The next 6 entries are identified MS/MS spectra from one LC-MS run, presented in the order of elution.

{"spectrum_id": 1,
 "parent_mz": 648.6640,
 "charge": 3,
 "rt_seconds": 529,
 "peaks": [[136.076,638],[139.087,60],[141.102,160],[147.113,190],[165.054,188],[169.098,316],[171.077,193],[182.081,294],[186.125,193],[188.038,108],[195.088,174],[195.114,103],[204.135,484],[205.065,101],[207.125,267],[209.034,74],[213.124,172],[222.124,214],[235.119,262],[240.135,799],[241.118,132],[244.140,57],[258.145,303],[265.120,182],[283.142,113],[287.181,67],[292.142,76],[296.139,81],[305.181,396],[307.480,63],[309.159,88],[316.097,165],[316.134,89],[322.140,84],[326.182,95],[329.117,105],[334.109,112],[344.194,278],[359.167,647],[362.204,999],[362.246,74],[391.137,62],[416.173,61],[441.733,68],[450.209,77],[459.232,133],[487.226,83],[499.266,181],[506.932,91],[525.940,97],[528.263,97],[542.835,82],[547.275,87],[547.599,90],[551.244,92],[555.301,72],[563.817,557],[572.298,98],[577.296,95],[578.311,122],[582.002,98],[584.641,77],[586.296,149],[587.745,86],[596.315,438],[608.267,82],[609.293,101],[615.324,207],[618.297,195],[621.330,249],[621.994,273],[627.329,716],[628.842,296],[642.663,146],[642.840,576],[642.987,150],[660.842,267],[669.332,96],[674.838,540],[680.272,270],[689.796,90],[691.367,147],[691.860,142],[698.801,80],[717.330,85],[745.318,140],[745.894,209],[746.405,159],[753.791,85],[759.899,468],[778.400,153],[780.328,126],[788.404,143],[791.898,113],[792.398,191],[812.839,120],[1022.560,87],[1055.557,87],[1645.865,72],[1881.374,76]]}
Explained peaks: {"147.113": "y1 +K", "204.135": "y2 +G", "305.181": "y3 +T", "362.204": "y4 +G", "499.266": "y5 +H", "596.315": "y6 +P", "1055.557": "y11", "244.140": "b2 +RS", "359.167": "b3 +D", "487.226": "b4 +Q", "618.297": "b11++", "674.838": "b12++ +L", "791.898": "b14++ +PH", "186.125": "y2-H2O", "344.194": "y4-H2O", "578.311": "y6-H2O", "669.332": "b6-CH4SO", "609.293": "b11-H2O++", "459.232": "a4", "627.329": "precursor-CH4SO+++", "642.663": "precursor-H2O+++", "642.987": "precursor-NH3+++", "292.142": "internal PHG", "450.209": "internal PHGTG", "792.398": "b14++ isotope"}
Possible peptides:
  RSDQM(ox)VRGTTSLPHGTGK	99%
Formula: C78H134N28O28S | Monoisotopic mass: 1942.9643 Da | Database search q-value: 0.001 | Measured neutral mass: 1942.970 Da | Order taken from the database: R1-S2, M5-R7, G8-S11

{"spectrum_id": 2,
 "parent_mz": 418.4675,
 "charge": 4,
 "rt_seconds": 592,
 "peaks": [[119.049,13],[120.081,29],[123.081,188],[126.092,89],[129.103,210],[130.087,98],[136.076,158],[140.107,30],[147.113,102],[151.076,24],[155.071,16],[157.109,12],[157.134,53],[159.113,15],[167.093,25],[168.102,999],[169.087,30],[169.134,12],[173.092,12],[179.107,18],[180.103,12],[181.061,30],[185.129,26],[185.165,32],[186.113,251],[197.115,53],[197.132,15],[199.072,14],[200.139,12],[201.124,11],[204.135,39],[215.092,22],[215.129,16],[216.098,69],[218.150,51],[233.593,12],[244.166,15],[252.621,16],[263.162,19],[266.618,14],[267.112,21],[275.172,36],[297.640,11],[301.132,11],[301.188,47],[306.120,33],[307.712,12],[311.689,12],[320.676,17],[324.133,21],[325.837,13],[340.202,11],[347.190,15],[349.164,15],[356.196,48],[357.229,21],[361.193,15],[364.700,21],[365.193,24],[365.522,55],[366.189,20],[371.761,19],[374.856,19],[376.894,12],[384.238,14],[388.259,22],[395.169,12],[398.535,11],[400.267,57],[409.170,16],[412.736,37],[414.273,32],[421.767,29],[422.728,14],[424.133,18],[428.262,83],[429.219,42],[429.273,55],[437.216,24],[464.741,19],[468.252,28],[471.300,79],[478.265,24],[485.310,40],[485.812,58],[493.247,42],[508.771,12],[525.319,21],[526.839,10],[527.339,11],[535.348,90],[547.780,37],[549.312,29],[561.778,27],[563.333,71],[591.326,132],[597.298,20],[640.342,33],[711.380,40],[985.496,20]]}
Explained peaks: {"147.113": "y1 +K", "218.150": "y2 +A", "365.193": "y3 +M(ox)", "478.265": "y4 +L", "549.312": "y5 +A", "357.229": "b3 +RVT", "428.262": "b4 +A", "591.326": "b5 +Y", "364.700": "b6++ +H", "429.219": "b7++ +E", "464.741": "b8++ +A", "985.496": "b9 +G", "493.247": "b9++", "561.778": "b10++ +H", "374.856": "b10+++", "597.298": "b11++ +A", "398.535": "b11+++", "129.103": "y1-H2O", "130.087": "y1-NH3", "200.139": "y2-H2O", "201.124": "y2-NH3", "301.188": "y3-CH4SO", "414.273": "y4-CH4SO", "485.310": "y5-CH4SO", "120.081": "b2-NH3++", "340.202": "b3-NH3", "400.267": "a4", "563.333": "a5", "136.076": "Imm-Y"}
Possible peptides:
  RVTAYHEAGHALM(ox)AK	99%
Formula: C72H115N23O21S | Monoisotopic mass: 1669.8359 Da | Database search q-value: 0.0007 | Measured neutral mass: 1669.841 Da | Order taken from the database: R1-T3

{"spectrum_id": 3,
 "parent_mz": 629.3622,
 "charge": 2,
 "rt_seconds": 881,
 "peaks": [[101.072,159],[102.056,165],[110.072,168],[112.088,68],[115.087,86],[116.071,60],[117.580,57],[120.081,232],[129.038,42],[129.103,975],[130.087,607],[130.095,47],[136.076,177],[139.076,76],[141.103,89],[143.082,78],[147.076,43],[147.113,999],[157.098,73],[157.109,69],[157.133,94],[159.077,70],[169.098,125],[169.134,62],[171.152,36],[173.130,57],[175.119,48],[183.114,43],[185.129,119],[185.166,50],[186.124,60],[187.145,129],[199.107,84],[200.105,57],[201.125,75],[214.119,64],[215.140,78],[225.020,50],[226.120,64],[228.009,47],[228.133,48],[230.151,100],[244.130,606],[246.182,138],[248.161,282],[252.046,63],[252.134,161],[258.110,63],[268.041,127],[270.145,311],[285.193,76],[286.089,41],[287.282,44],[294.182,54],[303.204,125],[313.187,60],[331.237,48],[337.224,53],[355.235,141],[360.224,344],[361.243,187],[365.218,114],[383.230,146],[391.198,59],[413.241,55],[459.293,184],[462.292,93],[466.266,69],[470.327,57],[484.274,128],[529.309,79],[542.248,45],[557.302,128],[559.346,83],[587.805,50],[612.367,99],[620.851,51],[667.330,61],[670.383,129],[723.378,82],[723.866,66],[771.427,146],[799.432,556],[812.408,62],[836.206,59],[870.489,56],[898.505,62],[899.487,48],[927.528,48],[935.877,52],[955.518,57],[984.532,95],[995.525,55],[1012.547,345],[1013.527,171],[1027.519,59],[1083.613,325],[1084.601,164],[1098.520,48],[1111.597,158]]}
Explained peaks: {"147.113": "y1 +K", "246.182": "y2 +V", "303.204": "y3 +G", "360.224": "y4 +G", "459.293": "y5 +V", "557.302": "b5", "670.383": "b6 +I", "799.432": "b7 +E", "898.505": "b8 +V", "955.518": "b9 +G", "1012.547": "b10 +G", "1111.597": "b11 +V", "129.103": "y1-H2O", "130.087": "y1-NH3", "285.193": "y3-H2O", "1083.613": "y11-H2O", "1084.601": "y11-NH3", "995.525": "b10-NH3", "529.309": "a5", "927.528": "a9", "620.851": "precursor-NH3++", "214.119": "internal VGG", "313.187": "internal VGGV", "102.056": "Imm-E", "112.088": "Imm-R-NH3"}
Possible peptides:
  REGTIIEVGGVK	99%
Formula: C54H96N16O18 | Monoisotopic mass: 1256.7089 Da | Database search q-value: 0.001 | Measured neutral mass: 1256.710 Da | Order taken from the database: R1-I5

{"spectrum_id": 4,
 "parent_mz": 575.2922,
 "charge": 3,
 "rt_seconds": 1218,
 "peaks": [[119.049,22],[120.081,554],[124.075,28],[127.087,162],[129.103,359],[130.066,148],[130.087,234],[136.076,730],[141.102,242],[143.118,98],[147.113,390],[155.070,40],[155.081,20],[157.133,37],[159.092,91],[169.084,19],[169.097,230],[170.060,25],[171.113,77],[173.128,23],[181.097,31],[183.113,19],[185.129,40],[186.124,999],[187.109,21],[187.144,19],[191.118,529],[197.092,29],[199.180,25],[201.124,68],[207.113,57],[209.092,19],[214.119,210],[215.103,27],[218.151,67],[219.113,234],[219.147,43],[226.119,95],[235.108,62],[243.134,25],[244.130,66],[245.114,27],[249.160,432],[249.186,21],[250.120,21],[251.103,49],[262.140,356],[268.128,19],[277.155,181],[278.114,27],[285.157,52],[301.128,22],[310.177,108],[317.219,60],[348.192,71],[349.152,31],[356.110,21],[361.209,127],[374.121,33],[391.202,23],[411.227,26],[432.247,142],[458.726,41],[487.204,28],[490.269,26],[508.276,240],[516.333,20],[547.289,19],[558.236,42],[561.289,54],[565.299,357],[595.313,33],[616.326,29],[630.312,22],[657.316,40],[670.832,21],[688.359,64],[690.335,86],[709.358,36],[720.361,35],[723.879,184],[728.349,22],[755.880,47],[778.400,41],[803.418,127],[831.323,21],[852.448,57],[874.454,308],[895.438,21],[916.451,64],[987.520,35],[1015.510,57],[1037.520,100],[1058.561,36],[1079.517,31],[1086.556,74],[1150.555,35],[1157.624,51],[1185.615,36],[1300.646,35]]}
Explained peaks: {"147.113": "y1 +K", "262.140": "y2 +D", "361.209": "y3 +V", "432.247": "y4 +A", "595.313": "y5 +Y", "709.358": "y6 +N", "895.438": "y7 +W", "1037.520": "y9 +AA", "670.832": "y11++ +M(ox)R", "720.361": "y12++ +V", "755.880": "y13++ +A", "214.119": "b2 +NV", "285.157": "b3 +A", "1015.510": "b9", "129.103": "y1-H2O", "130.087": "y1-NH3", "244.130": "y2-H2O", "245.114": "y2-NH3", "688.359": "y12-CH4SO++", "723.879": "y13-CH4SO++", "197.092": "b2-NH3", "268.128": "b3-NH3", "186.124": "a2", "987.520": "a9", "349.152": "internal NYA", "136.076": "Imm-Y", "159.092": "Imm-W"}
Possible peptides:
  NVAVM(ox)RAAWNYAVDK	99%
Formula: C76H118N22O22S | Monoisotopic mass: 1722.8512 Da | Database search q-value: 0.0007 | Measured neutral mass: 1722.855 Da | Order taken from the database: N1-V2, M5-R6

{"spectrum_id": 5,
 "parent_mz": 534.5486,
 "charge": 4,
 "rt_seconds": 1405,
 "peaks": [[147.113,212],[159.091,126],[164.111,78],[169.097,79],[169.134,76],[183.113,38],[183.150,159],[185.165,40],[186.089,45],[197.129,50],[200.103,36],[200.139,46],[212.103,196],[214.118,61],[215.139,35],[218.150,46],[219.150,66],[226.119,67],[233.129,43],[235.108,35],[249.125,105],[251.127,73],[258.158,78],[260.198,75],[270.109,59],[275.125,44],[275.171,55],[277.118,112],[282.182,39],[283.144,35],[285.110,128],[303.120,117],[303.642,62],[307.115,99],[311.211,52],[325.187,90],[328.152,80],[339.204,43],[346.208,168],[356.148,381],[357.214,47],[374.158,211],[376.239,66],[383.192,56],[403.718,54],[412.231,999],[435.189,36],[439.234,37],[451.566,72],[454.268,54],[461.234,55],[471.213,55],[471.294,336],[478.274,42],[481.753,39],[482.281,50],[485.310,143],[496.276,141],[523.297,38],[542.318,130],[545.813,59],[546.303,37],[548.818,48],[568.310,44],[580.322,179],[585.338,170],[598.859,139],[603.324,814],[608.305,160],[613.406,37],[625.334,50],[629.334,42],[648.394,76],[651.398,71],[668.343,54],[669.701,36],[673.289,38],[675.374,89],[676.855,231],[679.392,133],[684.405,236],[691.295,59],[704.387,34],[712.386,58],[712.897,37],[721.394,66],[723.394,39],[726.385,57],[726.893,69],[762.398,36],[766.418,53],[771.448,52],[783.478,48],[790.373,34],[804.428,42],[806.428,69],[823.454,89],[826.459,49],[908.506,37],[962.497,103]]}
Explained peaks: {"147.113": "y1 +K", "260.198": "y2 +L", "471.294": "y4 +PN", "585.338": "y5 +N", "684.405": "y6 +V", "783.478": "y7 +V", "823.454": "b7", "412.231": "b7++", "496.276": "b9++ +PA", "545.813": "b10++ +V", "603.324": "b11++ +D", "676.855": "b12++ +F", "726.385": "b13++ +V", "357.214": "y3-NH3", "454.268": "y4-NH3", "568.310": "y5-NH3", "346.208": "b6-NH3++", "806.428": "b7-NH3", "403.718": "b7-NH3++", "668.343": "b12-NH3++", "169.097": "internal PA", "212.103": "internal NP", "214.118": "internal VN", "270.109": "internal GPD", "325.187": "internal PNL", "383.192": "internal DPAV", "439.234": "internal NPNL", "629.334": "internal PAVDFV", "726.893": "b13++ isotope"}
Possible peptides:
  RQLRGPDPAVDFVVNPNLK	99%
Formula: C95H155N29O27 | Monoisotopic mass: 2134.1647 Da | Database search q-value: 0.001 | Measured neutral mass: 2134.165 Da | Order taken from the database: R1-D7, P8-A9, P16-N17

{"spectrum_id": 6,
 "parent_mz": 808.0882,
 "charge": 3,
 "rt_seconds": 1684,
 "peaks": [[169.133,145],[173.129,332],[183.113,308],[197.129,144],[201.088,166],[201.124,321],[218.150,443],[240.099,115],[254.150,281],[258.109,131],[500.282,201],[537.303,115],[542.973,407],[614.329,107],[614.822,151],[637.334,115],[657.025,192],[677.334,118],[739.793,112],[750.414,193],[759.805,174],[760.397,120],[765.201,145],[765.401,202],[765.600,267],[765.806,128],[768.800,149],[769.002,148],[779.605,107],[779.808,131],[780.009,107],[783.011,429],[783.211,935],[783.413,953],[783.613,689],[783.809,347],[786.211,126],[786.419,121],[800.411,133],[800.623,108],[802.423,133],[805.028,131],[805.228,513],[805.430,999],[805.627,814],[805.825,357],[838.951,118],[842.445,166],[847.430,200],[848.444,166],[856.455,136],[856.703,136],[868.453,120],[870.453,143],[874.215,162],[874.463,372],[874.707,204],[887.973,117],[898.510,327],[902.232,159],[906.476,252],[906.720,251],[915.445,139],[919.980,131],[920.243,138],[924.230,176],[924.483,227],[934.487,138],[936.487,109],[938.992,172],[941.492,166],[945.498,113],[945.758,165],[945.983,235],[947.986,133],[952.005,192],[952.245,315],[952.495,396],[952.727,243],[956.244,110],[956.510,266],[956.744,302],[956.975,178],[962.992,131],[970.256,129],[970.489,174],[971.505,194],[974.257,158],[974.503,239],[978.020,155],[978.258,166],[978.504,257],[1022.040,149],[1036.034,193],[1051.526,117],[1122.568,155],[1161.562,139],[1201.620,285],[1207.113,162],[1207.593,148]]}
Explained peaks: {"218.150": "y2 +AK", "898.510": "y9", "500.282": "y10++ +T", "1201.620": "y12 +SD", "201.124": "b2 +LS", "637.334": "b6", "750.414": "b7 +L", "936.487": "b8 +W", "1051.526": "b9 +D", "1122.568": "b10 +A", "183.113": "b2-H2O", "173.129": "a2"}
Possible peptides:
  LSIHGELWDAVSDTPADRGALAK	90%
Formula: C106H168N30O35 | Monoisotopic mass: 2421.2288 Da | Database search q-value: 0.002 | Measured neutral mass: 2421.243 Da | Order taken from the database: L1-S2, I3-E6, S12-D13, P15-L21, A22-K23

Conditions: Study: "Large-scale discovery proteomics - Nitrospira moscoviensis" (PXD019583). The sample originates from Nitrospira moscoviensis. Sample conditions: strain: M-1; genome: NZ_CP011801.1; material: cells; medium: NOB mineral salts medium with nitrite; setting: membrane bioreactor, steady state; extract: membrane protein fraction (DDM solubilised). Cleaved with trypsin. Acquisition was done on Q Exactive.